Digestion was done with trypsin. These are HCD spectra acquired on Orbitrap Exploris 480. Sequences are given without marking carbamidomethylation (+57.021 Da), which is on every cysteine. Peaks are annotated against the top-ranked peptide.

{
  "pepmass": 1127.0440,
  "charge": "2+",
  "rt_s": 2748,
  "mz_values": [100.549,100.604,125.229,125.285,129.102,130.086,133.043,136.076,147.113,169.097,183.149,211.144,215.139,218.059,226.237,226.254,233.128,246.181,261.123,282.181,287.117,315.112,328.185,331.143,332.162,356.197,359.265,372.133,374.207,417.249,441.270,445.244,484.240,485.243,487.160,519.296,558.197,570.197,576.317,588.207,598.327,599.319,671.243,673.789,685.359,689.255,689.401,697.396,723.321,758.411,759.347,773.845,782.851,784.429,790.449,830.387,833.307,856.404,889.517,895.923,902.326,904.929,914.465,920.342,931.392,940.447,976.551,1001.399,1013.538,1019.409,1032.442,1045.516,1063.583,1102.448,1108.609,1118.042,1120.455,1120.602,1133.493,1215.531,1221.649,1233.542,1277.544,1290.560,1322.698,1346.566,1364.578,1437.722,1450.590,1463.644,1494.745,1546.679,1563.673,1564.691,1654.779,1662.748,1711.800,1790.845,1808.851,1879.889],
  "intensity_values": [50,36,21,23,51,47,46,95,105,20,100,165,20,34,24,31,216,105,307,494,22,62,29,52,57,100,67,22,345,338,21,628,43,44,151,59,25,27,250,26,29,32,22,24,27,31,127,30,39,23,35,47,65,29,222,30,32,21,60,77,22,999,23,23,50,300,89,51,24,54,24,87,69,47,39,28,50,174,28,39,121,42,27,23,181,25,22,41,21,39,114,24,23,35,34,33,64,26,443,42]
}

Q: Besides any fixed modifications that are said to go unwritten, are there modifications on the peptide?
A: Modifications to report: none.

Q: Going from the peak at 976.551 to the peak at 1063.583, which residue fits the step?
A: Spacing 87.032 -> serine (S), residue mass 87.032.

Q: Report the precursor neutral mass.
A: By the relation M = (m/z − 1.00728) × 2, M is 2252.073 Da.

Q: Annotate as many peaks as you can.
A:
| m/z | ion |
|---|---|
| 147.113 | y1+ +K |
| 246.181 | y2+ +V |
| 359.265 | y3+ +L |
| 519.296 | y4+ +C |
| 576.317 | y5+ +G |
| 689.401 | y6+ +L |
| 790.449 | y7+ +T |
| 889.517 | y8+ +V |
| 976.551 | y9+ +S |
| 1063.583 | y10+ +S |
| 1120.602 | y11+ +G |
| 1221.649 | y12+ +T |
| 1322.698 | y13+ +T |
| 1437.722 | y14+ +D |
| 1494.745 | y15+ +G |
| 1654.779 | y16+ +C |
| 1711.800 | y17+ +G |
| 856.404 | y17++ |
| 1808.851 | y18+ +P |
| 904.929 | y18++ |
| 1879.889 | y19+ +A |
| 940.447 | y19++ |
| 1045.516 | y21++ +PL |
| 261.123 | b2+ +YP |
| 374.207 | b3+ +L |
| 445.244 | b4+ +A |
| 599.319 | b6+ +PG |
| 759.347 | b7+ +C |
| 931.392 | b9+ +GD |
| 1032.442 | b10+ +T |
| 1133.493 | b11+ +T |
| 1277.544 | b13+ +GS |
| 1364.578 | b14+ +S |
| 1463.644 | b15+ +V |
| 1564.691 | b16+ +T |
| 129.102 | y1-H2O+ |
| 130.086 | y1-NH3+ |
| 1790.845 | y18-H2O+ |
| 895.923 | y18-H2O++ |
| 356.197 | b3-H2O+ |
| 1346.566 | b14-H2O+ |
| 1546.679 | b16-H2O+ |
| 233.128 | a2+ |
| 417.249 | a4+ |
| 1118.042 | precursor-H2O++ |
| 169.097 | internal-AP |
| 183.149 | internal-PL-CO |
| 211.144 | internal-PL |
| 215.139 | internal-TL |
| 218.059 | internal-GC |
| 282.181 | internal-PLA |
| 315.112 | internal-PGC |
| 331.143 | internal-LGC |
| 372.133 | internal-PGCG |
| 487.160 | internal-PGCGD |
| 588.207 | internal-PGCGDT |
| 133.043 | Imm-C(cam) |
| 136.076 | Imm-Y |

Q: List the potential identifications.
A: YPLAPGCGDTTGSSVTLGCLVK (confidence 0.99)

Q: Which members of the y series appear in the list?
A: y1, y2, y3, y4, y5, y6, y7, y8, y9, y10, y11, y12, y13, y14, y15, y16, y17, y18, y19 and y21.

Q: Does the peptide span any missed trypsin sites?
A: There are none.